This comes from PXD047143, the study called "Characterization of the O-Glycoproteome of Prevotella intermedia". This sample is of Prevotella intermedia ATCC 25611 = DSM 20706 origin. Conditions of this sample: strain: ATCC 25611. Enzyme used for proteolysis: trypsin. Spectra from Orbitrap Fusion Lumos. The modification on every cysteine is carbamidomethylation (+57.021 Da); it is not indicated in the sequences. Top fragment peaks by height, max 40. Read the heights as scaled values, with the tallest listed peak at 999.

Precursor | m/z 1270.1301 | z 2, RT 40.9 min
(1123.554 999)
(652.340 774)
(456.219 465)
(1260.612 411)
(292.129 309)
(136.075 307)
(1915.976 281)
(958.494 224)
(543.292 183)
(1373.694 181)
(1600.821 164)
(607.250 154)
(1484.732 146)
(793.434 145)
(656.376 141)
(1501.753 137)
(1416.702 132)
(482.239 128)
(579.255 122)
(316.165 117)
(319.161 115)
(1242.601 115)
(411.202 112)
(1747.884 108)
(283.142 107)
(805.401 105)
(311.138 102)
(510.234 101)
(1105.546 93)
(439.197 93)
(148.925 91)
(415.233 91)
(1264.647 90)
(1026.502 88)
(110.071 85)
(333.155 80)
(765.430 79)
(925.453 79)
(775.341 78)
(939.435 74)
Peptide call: GAYFANPAFVQIHPTCIPVHGDK
Conf.: 99%
Modified residues: only the fixed ones
Theoretical neutral mass: 2538.2478 Da
Error: -0.8 ppm
Bonds covered: 16 of 22
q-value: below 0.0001
From protein: succinate dehydrogenase (sdhA, A0A0S3UKA6)
Residues: 256-278
Species: Prevotella intermedia
Measured neutral mass: 2538.246 Da
Peak labels: 1123.55 [y(10)], 652.34 [y(6)], 456.22 [y(4)], 1260.61 [y(11)], 292.13 [b(3)], 136.08 [immonium Y], 1915.98 [y(17)], 958.49 [y(17)^2], 543.29 [int. PAFVQ], 1373.69 [y(12)], 1600.82 [y(14)], 607.25 [b(6)-17], 1484.73 [y(13)-17], 656.38 [int. PAFVQI], 1501.75 [y(13)], 1416.70 [b(13)], 482.24 [a(5)], 316.17 [int. PAF], 319.16 [y(3)], 1242.60 [y(11)-18], 411.20 [a(4)], 1747.88 [y(15)], 283.14 [int. ANP], 311.14 [int. YF], 510.23 [b(5)], 1105.55 [y(10)-18], 439.20 [b(4)], 415.23 [int. PAFV], 1026.50 [y(9)], 110.07 [immonium H], 333.16 [int. FAN], 765.43 [y(7)], 925.45 [y(8)], 775.34 [b(8)-17], 939.44 [b(9)]